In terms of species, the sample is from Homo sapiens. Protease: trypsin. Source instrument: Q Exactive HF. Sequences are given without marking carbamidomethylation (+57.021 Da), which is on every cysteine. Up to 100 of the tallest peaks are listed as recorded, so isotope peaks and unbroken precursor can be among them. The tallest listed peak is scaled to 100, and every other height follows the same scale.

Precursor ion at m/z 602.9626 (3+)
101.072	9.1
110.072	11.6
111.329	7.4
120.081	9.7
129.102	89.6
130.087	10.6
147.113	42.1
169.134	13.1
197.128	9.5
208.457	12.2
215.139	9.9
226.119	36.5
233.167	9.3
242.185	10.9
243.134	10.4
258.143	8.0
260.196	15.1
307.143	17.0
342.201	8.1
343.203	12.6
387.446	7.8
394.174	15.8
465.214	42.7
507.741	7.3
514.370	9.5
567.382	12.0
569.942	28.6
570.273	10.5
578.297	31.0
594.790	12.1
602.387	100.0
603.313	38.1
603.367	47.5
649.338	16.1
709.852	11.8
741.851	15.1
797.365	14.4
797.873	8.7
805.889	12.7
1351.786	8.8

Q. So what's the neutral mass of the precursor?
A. Applying (m/z − 1.00728) × 3 yields 1805.866 Da.

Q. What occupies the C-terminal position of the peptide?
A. The residue is lysine (K).

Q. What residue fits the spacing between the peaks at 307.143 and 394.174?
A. Between the peaks lies a gap of 87.031, matching serine (S), for which the residue mass is 87.032.

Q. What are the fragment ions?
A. y1 +K 147.113, y2 +C 307.143, y3 +S 394.174, y4 +A 465.214, y5 +I 578.297, y6 +A 649.338, y14++ 741.851, y15++ +Q 805.889, y16+++ +P 569.942, b2 +VP 197.128, y1-H2O 129.102, y1-NH3 130.087, y14-CH4SO++ 709.852, y15-NH3++ 797.365, a2 169.134, PQ internal 226.119, immonium Q 101.072, y16+++ M+1 570.273, y15-NH3++ M+1 797.873

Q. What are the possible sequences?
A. VPQATKAEM(+15.99)DAAIASCK [99%]